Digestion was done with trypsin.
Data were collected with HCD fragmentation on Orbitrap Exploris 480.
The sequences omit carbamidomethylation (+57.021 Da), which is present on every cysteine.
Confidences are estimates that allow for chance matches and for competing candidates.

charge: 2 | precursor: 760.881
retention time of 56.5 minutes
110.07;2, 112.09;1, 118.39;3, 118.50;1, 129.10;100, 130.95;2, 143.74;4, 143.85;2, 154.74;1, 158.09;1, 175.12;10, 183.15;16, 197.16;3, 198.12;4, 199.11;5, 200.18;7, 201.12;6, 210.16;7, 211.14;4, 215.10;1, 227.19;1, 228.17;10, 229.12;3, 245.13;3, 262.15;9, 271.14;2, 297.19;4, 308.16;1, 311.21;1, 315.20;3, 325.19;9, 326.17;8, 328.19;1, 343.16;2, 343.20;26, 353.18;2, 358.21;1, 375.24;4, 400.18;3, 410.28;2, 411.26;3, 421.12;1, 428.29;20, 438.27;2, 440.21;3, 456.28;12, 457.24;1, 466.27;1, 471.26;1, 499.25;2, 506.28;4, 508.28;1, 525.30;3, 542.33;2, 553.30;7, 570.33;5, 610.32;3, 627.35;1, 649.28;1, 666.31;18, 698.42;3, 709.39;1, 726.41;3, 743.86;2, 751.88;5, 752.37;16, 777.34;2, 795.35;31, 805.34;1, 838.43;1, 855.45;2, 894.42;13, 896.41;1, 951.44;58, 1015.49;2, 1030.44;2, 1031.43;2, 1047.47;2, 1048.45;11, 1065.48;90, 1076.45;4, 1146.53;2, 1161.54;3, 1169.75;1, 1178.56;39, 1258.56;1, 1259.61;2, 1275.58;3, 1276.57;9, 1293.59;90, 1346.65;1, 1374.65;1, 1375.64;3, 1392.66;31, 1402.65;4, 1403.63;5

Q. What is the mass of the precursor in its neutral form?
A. 1519.747 Da [(m/z − 1.00728) × 2].

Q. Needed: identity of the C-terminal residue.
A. R = arginine.

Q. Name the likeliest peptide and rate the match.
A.
#1 KVDINGVECMISR 99%

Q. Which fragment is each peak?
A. R-17 immonium = 112.09, y1-17 = 158.09, y1 = 175.12, a2 = 200.18, int(IS) = 201.12, b2-18 = 210.16, b2-17 = 211.14, int(VD) = 215.10, b2 = 228.17, int(DI) = 229.12, y2-17 = 245.13, y2 = 262.15, int(NGV) = 271.14, a3 = 315.20, b3-18 = 325.19, b3-17 = 326.17, int(VDI) = 328.19, int(DIN) = 343.16, b3 = 343.20, y3-17 = 358.21, y3 = 375.24, int(DING) = 400.18, int(ECM) = 421.12, a4 = 428.29, b4-18 = 438.27, b4 = 456.28, y4 = 506.28, a5 = 542.33, b5-17 = 553.30, b5 = 570.33, b6-17 = 610.32, b6 = 627.35, y5-17 = 649.28, y5 = 666.31, a7 = 698.42, b7-17 = 709.39, b7 = 726.41, prec-18^2+ = 751.88, prec-17^2+ = 752.37, y6-18 = 777.34, y6 = 795.35, b8-17 = 838.43, b8 = 855.45, y7 = 894.42, y8 = 951.44, b9 = 1015.49, y9-18 = 1047.47, y9-17 = 1048.45, y9 = 1065.48, b10 = 1146.53, y10-17 = 1161.54, y10 = 1178.56, b11 = 1259.61, y11-18 = 1275.58, y11-17 = 1276.57, y11 = 1293.59, b12 = 1346.65, y12-18 = 1374.65, y12-17 = 1375.64, y12 = 1392.66

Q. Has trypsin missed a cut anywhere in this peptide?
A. 1, on the C-terminal side of K1.

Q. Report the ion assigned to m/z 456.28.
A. The identity of the m/z 456.28 peak is b4: the first 4 residues (KVDI), charge 1+.

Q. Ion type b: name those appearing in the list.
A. b2, b3, b4, b5, b6, b7, b8, b9, b10, b11 and b12.

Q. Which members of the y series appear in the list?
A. y1, y2, y3, y4, y5, y6, y7, y8, y9, y10, y11 and y12.